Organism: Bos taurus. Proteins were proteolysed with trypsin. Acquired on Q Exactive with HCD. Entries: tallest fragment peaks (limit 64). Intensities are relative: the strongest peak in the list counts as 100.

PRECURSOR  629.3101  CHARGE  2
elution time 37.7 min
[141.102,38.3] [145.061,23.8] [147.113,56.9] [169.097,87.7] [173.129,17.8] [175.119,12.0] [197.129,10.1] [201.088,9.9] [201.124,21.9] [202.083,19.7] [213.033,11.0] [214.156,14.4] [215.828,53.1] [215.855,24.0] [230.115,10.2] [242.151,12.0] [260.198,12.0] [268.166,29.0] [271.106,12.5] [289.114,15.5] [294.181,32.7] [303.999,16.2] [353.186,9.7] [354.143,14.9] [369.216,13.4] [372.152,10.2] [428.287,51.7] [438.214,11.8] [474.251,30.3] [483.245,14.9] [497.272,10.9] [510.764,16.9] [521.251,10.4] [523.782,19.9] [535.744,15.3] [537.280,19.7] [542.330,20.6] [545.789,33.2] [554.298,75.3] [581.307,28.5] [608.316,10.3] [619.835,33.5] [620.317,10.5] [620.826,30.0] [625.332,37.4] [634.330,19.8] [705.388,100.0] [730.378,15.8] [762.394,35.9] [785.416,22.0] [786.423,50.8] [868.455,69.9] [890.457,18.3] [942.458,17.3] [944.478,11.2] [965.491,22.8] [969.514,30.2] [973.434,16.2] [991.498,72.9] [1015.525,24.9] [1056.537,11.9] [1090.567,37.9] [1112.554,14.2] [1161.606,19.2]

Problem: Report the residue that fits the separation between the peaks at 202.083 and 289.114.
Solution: A difference of 87.031 is observed; it matches serine (S), residue mass 87.032.

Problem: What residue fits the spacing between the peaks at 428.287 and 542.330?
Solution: The match is asparagine (N): gap 114.043, residue mass 114.043.

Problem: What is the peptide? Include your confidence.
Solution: SGGSTYYNPALK (confident, 99%)

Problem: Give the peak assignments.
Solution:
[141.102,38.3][none] [145.061,23.8][b2] [147.113,56.9][y1] [169.097,87.7][none] [173.129,17.8][none] [175.119,12.0][none] [197.129,10.1][none] [201.088,9.9][none] [201.124,21.9][none] [202.083,19.7][b3] [213.033,11.0][none] [214.156,14.4][none] [215.828,53.1][none] [215.855,24.0][none] [230.115,10.2][none] [242.151,12.0][none] [260.198,12.0][y2] [268.166,29.0][none] [271.106,12.5][b4-H2O] [289.114,15.5][b4] [294.181,32.7][none] [303.999,16.2][none] [353.186,9.7][none] [354.143,14.9][none] [369.216,13.4][none] [372.152,10.2][b5-H2O] [428.287,51.7][y4] [438.214,11.8][none] [474.251,30.3][none] [483.245,14.9][none] [497.272,10.9][none] [510.764,16.9][none] [521.251,10.4][none] [523.782,19.9][none] [535.744,15.3][none] [537.280,19.7][none] [542.330,20.6][y5] [545.789,33.2][none] [554.298,75.3][none] [581.307,28.5][none] [608.316,10.3][none] [619.835,33.5][none] [620.317,10.5][none] [620.826,30.0][none] [625.332,37.4][none] [634.330,19.8][none] [705.388,100.0][y6] [730.378,15.8][none] [762.394,35.9][none] [785.416,22.0][none] [786.423,50.8][none] [868.455,69.9][y7] [890.457,18.3][none] [942.458,17.3][none] [944.478,11.2][none] [965.491,22.8][none] [969.514,30.2][none] [973.434,16.2][none] [991.498,72.9][none] [1015.525,24.9][none] [1056.537,11.9][y9] [1090.567,37.9][none] [1112.554,14.2][none] [1161.606,19.2][none]